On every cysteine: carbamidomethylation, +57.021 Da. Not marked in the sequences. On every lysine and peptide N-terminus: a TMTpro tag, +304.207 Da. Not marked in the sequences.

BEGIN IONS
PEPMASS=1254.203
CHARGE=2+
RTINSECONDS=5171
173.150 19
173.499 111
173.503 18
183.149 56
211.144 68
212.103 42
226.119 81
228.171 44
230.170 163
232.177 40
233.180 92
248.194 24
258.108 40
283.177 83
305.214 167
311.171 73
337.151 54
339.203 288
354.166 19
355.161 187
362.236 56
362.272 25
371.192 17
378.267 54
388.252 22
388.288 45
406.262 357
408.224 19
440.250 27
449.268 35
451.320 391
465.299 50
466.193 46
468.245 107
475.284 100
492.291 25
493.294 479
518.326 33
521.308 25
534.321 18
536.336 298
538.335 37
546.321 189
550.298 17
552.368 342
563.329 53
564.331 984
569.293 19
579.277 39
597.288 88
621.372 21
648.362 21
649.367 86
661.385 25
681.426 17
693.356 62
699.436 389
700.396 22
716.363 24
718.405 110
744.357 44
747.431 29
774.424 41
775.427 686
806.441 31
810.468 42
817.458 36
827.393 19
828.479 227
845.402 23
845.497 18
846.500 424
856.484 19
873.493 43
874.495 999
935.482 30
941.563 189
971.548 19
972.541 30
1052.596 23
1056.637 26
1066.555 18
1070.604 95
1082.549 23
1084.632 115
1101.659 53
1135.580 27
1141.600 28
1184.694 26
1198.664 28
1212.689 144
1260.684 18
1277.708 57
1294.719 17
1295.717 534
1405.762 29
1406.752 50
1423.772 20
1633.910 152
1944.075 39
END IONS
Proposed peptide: TSAPGGVPLQPQELEFTK (confidence 0.99)
Formula: C101[13C]14H185N23[15N]4O34
Theoretical neutral mass: 2506.3928 Da
Bond coverage: 17 of 17
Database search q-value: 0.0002
Organism: Rattus norvegicus
Order taken from the database: none
Assignments:
- 874.50: b7+
- 564.33: b3+
- 775.43: b6+
- 1295.72: y8+
- 493.29: b2+
- 846.50: a7+
- 451.32: y1+
- 699.44: y3+
- 406.26: b1+
- 552.37: y2+
- 536.34: a3+
- 339.20: PLQ internal
- 828.48: y4+
- 546.32: b3-H2O+
- 941.56: y5+
- 355.16: PQE internal
- 305.21: whole tag
- 1633.91: y11+
- 1212.69: b10+
- 1084.63: b9+
- 718.41: b5+
- 468.25: PQEL internal
- 475.28: b2-H2O+
- 1070.60: y6+
- 597.29: PQELE internal
- 226.12: QP internal
- 311.17: PGGV internal
- 211.14: PL internal
- 693.36: PLQPQE internal
- 1277.71: y8-H2O+
- 183.15: PL-CO internal
- 337.15: PQE-H2O internal
- 378.27: a1+
- 465.30: a2+
- 1406.75: y9-NH3+
- 744.36: PQELEF internal
- 212.10: PGG internal
- 810.47: y4-H2O+
- 258.11: QE internal
- 1944.08: y15+
- 817.46: y11++
- 972.54: y15++
- 747.43: a6+
- 1405.76: y9-H2O+
- 1198.66: y7+
- 1056.64: a9+
- 1184.69: a10+
- 521.31: PGGVPL internal
- 661.39: b4+
- 1052.60: y6-H2O+
- 700.40: b5-H2O+
- 1423.77: y9+
- 408.22: PGGVP internal
- 971.55: b8+
- 856.48: b7-H2O+
- 371.19: QEL internal
- 681.43: y3-H2O+

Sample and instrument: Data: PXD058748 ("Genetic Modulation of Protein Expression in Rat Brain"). Sample: Rattus norvegicus. Protein cleavage by trypsin. The spectra come from Orbitrap Fusion, and fragmentation was by HCD.